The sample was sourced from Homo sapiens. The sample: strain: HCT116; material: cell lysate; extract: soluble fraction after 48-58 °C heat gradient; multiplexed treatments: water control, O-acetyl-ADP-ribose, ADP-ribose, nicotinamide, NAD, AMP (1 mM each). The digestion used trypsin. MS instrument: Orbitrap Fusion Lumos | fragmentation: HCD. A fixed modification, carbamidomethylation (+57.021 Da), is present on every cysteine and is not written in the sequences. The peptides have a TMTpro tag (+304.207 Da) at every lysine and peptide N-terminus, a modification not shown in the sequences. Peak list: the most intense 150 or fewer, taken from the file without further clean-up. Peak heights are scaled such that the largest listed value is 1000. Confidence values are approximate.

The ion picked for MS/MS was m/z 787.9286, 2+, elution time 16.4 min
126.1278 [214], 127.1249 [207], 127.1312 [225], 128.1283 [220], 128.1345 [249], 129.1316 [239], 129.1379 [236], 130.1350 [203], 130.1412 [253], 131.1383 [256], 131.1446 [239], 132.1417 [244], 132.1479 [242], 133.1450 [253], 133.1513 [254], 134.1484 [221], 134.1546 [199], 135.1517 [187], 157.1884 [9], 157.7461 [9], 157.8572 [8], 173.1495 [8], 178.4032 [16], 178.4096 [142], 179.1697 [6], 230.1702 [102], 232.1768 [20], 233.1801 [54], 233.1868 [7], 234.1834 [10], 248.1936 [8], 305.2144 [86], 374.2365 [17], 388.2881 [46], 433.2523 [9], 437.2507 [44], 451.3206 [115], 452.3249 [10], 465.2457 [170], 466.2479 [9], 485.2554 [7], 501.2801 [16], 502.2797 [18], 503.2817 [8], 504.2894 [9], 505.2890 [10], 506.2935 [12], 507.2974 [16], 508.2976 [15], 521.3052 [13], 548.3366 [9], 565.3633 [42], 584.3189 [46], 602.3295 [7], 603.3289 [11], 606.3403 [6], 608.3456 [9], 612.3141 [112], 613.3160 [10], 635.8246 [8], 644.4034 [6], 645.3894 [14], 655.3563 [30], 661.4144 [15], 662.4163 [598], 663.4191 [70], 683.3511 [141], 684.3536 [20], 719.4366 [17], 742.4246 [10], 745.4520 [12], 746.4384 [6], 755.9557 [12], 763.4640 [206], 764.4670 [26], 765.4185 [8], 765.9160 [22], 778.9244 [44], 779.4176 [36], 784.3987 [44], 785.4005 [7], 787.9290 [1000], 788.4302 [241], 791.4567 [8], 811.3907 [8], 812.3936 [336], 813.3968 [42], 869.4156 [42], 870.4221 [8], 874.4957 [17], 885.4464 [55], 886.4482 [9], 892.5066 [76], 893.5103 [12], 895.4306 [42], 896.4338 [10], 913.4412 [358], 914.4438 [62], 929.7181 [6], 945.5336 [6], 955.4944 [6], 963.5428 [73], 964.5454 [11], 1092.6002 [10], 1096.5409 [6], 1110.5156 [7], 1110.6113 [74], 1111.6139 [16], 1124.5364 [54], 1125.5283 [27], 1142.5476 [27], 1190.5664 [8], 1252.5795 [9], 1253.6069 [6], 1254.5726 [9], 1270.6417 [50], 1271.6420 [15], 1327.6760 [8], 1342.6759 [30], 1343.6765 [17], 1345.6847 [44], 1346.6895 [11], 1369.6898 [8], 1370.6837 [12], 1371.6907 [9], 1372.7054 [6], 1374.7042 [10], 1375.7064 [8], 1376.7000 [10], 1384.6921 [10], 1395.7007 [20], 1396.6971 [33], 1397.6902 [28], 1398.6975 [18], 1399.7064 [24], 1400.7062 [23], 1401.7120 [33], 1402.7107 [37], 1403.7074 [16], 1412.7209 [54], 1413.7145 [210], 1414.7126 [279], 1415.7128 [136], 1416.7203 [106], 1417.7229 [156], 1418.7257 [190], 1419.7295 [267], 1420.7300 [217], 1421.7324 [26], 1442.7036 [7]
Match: CFAETPNK
P(correct): 0.99
Modifications: only the fixed ones | Elemental formula: C57[13C]14H113N13[15N]4O20S | Matched intensity: 74% | Backbone bonds with an ion: 7 of 7 | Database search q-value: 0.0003 | Source protein: 116 kDa U5 small nuclear ribonucleoprotein component (EFTUD2, Q15029) | Residues: 674-681 | Stretches of unproven order: none
Annotated peaks: reporter 126.1278, reporter 127.1249, reporter 127.1312, reporter 128.1283, reporter 128.1345, reporter 129.1316, reporter 129.1379, reporter 130.1350, reporter 130.1412, reporter 131.1383, reporter 131.1446, reporter 132.1417, reporter 132.1479, reporter 133.1450, reporter 133.1513, reporter 134.1484, reporter 134.1546, reporter 135.1517, cleaved tag 305.2144, a1 437.2507, y1 451.3206, y1+i 452.3249, b1 465.2457, b1+i 466.2479, y2-NH3 548.3366, y2 565.3633, a2 584.3189, b2 612.3141, b2+i 613.3160, y3-H2O 644.4034, y3-NH3 645.3894, a3 655.3563, y3 662.4163, y3+i 663.4191, b3 683.3511, b3+i 684.3536, y4-H2O 745.4520, y4-NH3 746.4384, y4 763.4640, y4+i 764.4670, parent-H2O^2 778.9244, a4 784.3987, a4+i 785.4005, parent^2 787.9290, parent^2+i 788.4302, b4 812.3936, b4+i 813.3968, y5-H2O 874.4957, a5 885.4464, a5+i 886.4482, y5 892.5066, y5+i 893.5103, b5-H2O 895.4306, b5-H2O+i 896.4338, b5 913.4412, b5+i 914.4438, y6-H2O 945.5336, y6 963.5428, y6+i 964.5454, y7-H2O 1092.6002, a7 1096.5409, y7 1110.6113, y7+i 1111.6139, b7 1124.5364